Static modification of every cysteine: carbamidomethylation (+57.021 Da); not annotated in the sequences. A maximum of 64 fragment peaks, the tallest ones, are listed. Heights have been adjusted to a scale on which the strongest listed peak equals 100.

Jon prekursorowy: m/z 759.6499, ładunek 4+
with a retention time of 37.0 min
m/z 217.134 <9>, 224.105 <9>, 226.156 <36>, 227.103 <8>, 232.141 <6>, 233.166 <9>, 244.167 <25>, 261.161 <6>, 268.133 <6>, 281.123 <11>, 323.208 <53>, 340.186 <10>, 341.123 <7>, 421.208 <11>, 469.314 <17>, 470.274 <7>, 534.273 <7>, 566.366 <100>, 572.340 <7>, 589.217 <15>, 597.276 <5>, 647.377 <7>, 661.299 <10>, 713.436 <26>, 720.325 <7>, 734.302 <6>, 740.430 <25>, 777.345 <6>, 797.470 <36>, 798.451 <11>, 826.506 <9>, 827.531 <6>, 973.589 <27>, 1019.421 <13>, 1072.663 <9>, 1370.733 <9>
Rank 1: PSTCSKPTCPPPELLGGPSVFIFPPKPK
Match confidence: 90%
Alternative assignments: none close
Modified residues: only the fixed ones; Elemental formula: C140H219N33O38S2; Precursor error: +1.5 ppm; Explained intensity: 69%; Specificity: one end was not made by the enzyme; Stretches of unproven order: P1-K6, P7-C9, P10-E13, L14-S19, P25-K26, P27-K28
Fragment matches: 244.167 = y2; 469.314 = y4; 566.366 = y5; 713.436 = y6; 826.506 = y7; 973.589 = y8; 1072.663 = y9; 661.299 = b6; 1019.421 = b9; 720.325 = b13++; 226.156 = y2-H2O; 268.133 = b3-H2O; 227.103 = PE internal; 233.166 = FI-CO internal; 261.161 = FI internal; 323.208 = PPK internal; 340.186 = PEL internal; 421.208 = PPPE internal; 470.274 = FPPK internal; 647.377 = PPPELL internal

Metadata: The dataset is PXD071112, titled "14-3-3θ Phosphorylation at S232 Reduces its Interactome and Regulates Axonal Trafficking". Sampled organism(s): Mus musculus. Recorded for this sample: material: cerebral cortex; genotype: 14-3-3θ S232A knock-in; sex: female; time: 3 months of age; extract: anti-14-3-3θ immunoprecipitation. The digestion used trypsin. Instrument: LTQ Orbitrap Velos, HCD.